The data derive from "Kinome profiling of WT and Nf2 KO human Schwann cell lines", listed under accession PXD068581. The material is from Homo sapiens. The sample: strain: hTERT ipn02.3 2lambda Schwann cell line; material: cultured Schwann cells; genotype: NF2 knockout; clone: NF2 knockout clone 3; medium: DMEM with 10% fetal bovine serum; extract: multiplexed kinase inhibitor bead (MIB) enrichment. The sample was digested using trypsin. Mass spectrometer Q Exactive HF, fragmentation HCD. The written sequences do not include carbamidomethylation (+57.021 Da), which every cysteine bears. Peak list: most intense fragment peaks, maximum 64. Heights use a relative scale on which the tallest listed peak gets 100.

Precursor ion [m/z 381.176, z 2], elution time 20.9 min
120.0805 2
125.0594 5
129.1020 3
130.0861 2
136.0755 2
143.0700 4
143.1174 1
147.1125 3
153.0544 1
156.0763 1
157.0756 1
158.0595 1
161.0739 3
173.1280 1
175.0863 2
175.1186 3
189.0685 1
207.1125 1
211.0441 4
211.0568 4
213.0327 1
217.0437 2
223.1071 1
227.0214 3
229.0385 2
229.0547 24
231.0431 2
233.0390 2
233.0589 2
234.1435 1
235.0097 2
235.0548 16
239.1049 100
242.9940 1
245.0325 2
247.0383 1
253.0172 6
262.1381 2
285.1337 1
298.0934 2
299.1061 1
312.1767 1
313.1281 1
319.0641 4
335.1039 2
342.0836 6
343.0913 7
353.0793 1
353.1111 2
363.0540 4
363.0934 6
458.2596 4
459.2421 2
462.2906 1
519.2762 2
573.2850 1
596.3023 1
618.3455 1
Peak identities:
147.1125 y1
262.1381 y2
458.2596 y4
573.2850 y5
189.0685 b2
129.1020 y1-H2O
130.0861 y1-NH3
161.0739 a2
Top candidate: GMDPVDK
Reliability: strong, 90%
Also possible: none
Formula: C31H52N8O12S; Monoisotopic mass: 760.3425 Da; Share of listed intensity explained: 7%; Cleavages seen: 4 of 6; Order not shown by the fragments: G1-M2, P4-V5